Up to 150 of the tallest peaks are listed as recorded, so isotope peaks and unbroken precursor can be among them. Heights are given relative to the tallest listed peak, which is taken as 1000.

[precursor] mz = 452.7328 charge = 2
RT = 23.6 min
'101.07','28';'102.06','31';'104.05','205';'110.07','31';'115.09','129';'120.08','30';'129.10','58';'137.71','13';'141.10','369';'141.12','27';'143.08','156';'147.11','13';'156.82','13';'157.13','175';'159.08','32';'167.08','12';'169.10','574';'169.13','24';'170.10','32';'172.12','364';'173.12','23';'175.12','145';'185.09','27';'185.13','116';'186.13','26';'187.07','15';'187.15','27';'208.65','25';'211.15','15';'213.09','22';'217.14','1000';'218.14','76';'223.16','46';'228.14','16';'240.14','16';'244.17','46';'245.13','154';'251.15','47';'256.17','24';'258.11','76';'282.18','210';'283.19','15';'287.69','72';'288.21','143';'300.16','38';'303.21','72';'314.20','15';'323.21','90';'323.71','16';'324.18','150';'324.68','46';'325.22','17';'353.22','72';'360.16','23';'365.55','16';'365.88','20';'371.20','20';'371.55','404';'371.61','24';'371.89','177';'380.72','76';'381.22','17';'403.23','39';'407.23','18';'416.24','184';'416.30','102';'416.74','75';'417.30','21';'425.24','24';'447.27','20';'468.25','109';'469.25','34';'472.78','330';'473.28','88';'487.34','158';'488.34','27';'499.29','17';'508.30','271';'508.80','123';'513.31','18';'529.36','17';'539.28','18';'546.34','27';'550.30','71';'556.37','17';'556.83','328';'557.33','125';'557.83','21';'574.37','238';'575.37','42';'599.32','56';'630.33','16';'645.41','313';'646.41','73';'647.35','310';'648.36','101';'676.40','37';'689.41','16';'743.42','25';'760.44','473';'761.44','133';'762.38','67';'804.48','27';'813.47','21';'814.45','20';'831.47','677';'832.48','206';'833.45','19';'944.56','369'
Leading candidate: AADPFDLR 0.90
Formula: C40H61N11O13; Calculated mass: 903.4450 Da; Mass error: +6.6 ppm; Matched intensity: 13%; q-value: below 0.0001; Protein match: methylaspartate ammonia-lyase (DEACI_0128, A0A8S0WDS4); Organism: Acididesulfobacillus acetoxydans; Measured neutral mass: 903.451 Da
Annotated peaks: 175.12 (y1 +R), 288.21 (y2 +L), 403.23 (y3 +D), 550.30 (y4 +F), 647.35 (y5 +P), 324.18 (y5++), 762.38 (y6 +D), 143.08 (b2 +AA), 258.11 (b3 +D), 630.33 (y5-NH3), 115.09 (a2), 120.08 (immonium F), 324.68 (y5++ iso1), 648.36 (y5 iso1)
Probable second peptide in the scan: MLPALADASALKR, 3+, precursor 452.93. Ions: 245.13 (b2), 303.21 (y2), 416.30 (y3), 487.34 (y4), 574.37 (y5), 645.41 (y6), 760.44 (y7), 831.47 (y8), 944.56 (y9)

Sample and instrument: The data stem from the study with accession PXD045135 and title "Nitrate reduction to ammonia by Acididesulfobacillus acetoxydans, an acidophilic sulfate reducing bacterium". The sample originates from Acididesulfobacillus acetoxydans. Conditions of this sample: strain: DSM 29876; material: cells; medium: anoxic basal medium with glycerol and yeast extract; time: mid-exponential phase; treatment: nitrate as electron acceptor (20 mM nitrate). Cleavage enzyme: trypsin. Which instrument and fragmentation? Orbitrap Exploris 480 and HCD.